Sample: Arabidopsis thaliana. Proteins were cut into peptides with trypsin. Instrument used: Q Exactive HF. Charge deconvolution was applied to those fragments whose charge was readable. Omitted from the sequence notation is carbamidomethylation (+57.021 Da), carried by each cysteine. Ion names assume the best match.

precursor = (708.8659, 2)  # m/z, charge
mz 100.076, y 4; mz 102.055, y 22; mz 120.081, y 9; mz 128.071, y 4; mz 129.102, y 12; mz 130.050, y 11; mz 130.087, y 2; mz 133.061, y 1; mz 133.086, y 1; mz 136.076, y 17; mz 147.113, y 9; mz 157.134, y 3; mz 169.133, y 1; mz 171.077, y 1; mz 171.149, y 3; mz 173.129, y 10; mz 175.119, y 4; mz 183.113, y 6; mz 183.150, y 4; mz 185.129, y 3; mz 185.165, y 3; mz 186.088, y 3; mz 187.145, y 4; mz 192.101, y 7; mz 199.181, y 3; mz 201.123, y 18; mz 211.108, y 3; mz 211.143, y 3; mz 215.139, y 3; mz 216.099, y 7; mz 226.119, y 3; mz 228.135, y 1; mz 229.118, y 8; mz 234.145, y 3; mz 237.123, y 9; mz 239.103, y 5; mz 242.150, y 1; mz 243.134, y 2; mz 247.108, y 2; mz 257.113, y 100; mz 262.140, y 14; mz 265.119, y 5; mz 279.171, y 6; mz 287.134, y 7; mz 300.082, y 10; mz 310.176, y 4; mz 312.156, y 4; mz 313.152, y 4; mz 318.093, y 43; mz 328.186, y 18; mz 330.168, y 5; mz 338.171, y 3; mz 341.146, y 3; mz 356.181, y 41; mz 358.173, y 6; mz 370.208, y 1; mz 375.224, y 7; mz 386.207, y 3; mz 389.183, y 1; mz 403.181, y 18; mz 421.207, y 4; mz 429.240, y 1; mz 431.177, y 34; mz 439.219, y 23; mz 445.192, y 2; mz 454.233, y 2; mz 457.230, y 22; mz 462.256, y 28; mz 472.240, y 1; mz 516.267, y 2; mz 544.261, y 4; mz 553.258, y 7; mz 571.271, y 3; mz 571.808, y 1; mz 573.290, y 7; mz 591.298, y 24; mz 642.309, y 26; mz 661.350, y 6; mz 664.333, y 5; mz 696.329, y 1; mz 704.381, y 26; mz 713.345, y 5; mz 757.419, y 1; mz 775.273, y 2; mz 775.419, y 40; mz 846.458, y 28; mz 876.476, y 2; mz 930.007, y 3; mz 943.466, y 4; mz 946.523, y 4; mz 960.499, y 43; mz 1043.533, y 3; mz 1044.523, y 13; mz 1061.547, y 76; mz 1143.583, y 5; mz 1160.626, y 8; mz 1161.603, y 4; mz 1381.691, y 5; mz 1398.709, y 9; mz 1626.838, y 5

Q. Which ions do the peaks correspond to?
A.
ion	m/z
y1 +K	147.113
y2 +D	262.140
y3 +L	375.224
y4 +S	462.256
y5 +E	591.298
y6 +I	704.381
y7 +A	775.419
y8 +A	846.458
y9 +N	960.499
y10 +T	1061.547
y11 +V	1160.626
b1 +(fo)-V	128.071
b2 +E	257.113
b3 +V	356.181
b4 +T	457.230
b5 +N	571.271
b6 +A	642.309
b7 +A	713.345
y1-H2O	129.102
y1-NH3	130.087
y5-H2O	573.290
y9-NH3	943.466
y9-NH3²⁺	472.240
y10-H2O	1043.533
y10-NH3	1044.523
y11-NH3	1143.583
y11-H2O²⁺	571.808
b2-H2O	239.103
b3-H2O	338.171
b4-H2O	439.219
b5-H2O	553.258
a1	100.076
a2	229.118
a3	328.186
internal AI-CO	157.134
internal VT-CO	173.129
internal VT-H2O	183.113
internal AI	185.129
internal NA	186.088
internal VT	201.123
internal IE-CO	215.139
internal TN	216.099
internal IE	243.134
internal TNA	287.134
internal EVT-H2O	312.156
internal EVT	330.168
internal TNAA	358.173
internal NAAI	370.208
internal ESLD	445.192
imm(E)	102.055

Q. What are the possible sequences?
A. (fo)-VEVTNAAIESLDK (90%)